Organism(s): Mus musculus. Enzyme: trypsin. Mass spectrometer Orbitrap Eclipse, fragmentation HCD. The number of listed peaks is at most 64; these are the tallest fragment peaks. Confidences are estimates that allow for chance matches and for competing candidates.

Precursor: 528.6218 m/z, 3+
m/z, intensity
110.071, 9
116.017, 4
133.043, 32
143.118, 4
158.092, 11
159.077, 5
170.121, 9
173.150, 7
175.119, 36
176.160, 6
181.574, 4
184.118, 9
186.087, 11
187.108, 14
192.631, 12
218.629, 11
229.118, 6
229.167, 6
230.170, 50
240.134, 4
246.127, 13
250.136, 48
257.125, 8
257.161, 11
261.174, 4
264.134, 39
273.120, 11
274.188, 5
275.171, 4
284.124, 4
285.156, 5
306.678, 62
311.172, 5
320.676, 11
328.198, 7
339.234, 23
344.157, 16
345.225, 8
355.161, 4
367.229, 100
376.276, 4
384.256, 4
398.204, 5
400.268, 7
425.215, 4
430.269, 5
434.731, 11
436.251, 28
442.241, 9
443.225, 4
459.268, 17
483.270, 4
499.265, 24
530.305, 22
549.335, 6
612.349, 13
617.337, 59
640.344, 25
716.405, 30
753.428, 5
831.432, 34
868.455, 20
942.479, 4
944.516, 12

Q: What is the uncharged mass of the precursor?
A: The neutral mass is 1582.844 Da, from (m/z − 1.00728) × 3.

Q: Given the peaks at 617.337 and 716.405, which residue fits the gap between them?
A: The interval measures 99.068 and matches valine (V), residue mass 99.068.

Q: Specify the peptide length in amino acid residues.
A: Length: 12 residues.

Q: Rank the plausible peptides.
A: [TMT6plex]-HC[Carbamidomethyl]ILDVSANAVR (prob. 0.99)

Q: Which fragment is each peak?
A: imm. H at 110.071, imm. C(cam) at 133.043, y1-17 at 158.092, internal SA at 159.077, y1 at 175.119, b1(2+) at 184.118, internal AN at 186.087, internal VS at 187.108, internal LD at 229.118, whole tag at 230.170, internal ANA at 257.125, y2-17 at 257.161, b2(2+) at 264.134, internal SAN at 273.120, y2 at 274.188, internal NAV at 285.156, b3(2+) at 320.676, y3-17 at 328.198, a1 at 339.234, internal SANA at 344.157, y3 at 345.225, b1 at 367.229, b5(2+) at 434.731, y4-17 at 442.241, y4 at 459.268, a2 at 499.265, y5 at 530.305, a3 at 612.349, y6 at 617.337, b3 at 640.344, y7 at 716.405, b4 at 753.428, y8 at 831.432, b5 at 868.455, y9 at 944.516

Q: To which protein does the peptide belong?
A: Disks large homolog 4 (Dlg4, Q62108), residues 625 to 636.

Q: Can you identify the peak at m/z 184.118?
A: m/z 184.118, ion b1(2+), the first residue (H), charge 2+.

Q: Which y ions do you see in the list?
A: y1, y2, y3, y4, y5, y6, y7, y8 and y9.

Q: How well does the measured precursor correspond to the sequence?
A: Since the calculated m/z is 528.6224, the error works out to -1.1 ppm.